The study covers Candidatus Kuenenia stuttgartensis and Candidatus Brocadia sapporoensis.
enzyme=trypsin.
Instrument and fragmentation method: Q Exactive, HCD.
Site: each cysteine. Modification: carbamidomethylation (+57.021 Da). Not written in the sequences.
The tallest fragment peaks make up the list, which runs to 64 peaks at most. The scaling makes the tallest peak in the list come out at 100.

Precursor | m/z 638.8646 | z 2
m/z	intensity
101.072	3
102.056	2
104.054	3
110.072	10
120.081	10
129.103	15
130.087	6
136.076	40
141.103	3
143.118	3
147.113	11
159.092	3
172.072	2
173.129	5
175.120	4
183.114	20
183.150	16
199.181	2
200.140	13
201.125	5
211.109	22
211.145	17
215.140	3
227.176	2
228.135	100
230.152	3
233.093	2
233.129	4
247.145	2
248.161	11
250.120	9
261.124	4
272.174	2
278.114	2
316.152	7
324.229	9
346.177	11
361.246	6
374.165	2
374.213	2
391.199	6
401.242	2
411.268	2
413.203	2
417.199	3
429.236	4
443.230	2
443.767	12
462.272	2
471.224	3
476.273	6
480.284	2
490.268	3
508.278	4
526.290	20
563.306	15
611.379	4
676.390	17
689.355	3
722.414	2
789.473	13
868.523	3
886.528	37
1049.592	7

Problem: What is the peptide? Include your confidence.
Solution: LNYPLLSDITK
Estimated probability: 0.99
Alternative assignments: none in contention

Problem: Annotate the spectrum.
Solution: 129.103: y1-H2O, 130.087: y1-NH3, 136.076: immonium Y, 147.113: y1, 173.129: int LS-CO, 183.114: int LS-H2O, 183.150: int PL-CO, 199.181: int LL-CO, 200.140: a2, 201.125: int LS, 211.109: b2-NH3, 211.145: int PL, 215.140: int IT, 227.176: int LL, 228.135: b2, 230.152: y2-H2O, 233.129: int YP-CO, 248.161: y2, 250.120: int NY-CO, 261.124: int YP, 278.114: int NY, 316.152: int LSD, 324.229: int PLL, 361.246: y3, 391.199: b3, 417.199: int SDIT, 429.236: int LLSD, 443.767: y8²⁺, 471.224: b4-NH3, 476.273: y4, 526.290: int PLLSD, 563.306: y5, 676.390: y6, 789.473: y7, 868.523: y8-H2O, 886.528: y8, 1049.592: y9

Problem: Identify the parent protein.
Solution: Alkyl hydroperoxide reductase C (kustc0541, Q1PVM6, Kuenenia stuttgartiensis), residues 94 to 104 (shared; other genes: 2).